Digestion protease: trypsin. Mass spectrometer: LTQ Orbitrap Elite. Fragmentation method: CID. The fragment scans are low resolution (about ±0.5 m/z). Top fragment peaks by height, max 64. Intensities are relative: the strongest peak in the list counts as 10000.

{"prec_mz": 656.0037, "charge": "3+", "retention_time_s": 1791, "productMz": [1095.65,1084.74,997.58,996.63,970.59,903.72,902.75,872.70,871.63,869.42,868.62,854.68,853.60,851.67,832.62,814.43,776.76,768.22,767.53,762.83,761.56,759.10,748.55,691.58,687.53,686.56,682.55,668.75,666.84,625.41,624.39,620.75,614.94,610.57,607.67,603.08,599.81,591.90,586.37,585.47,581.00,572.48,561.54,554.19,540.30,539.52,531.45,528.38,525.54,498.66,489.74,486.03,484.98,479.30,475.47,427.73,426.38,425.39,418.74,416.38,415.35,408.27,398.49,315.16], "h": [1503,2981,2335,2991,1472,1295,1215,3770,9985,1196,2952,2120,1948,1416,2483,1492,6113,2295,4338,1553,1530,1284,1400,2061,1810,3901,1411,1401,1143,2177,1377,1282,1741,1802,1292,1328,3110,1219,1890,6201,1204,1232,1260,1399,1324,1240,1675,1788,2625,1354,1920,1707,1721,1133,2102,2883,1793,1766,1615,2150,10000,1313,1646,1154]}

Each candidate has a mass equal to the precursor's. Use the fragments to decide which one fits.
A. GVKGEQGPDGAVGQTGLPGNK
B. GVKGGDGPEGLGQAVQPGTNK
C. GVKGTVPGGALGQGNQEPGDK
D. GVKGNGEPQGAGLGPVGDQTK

A, i.e. GVKGEQGPDGAVGQTGLPGNK.

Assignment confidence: firm, 99%
Fragment ions:
415.35  y(4)
416.38  y(4) isotope
528.38  y(5)
539.52  b(12)-H2O++
585.47  y(6)
586.37  y(6) isotope
607.67  y(13)++
686.56  y(7)
687.53  y(7) isotope
691.58  b(15)++
748.55  y(16)++
767.53  b(17)-H2O++
776.76  b(17)++
853.60  b(19)++ or y(9)-H2O
868.62  b(9)
871.63  y(9)
872.70  y(9) isotope
970.59  y(10)
996.63  b(11)
997.58  b(11) isotope
1095.65  b(12)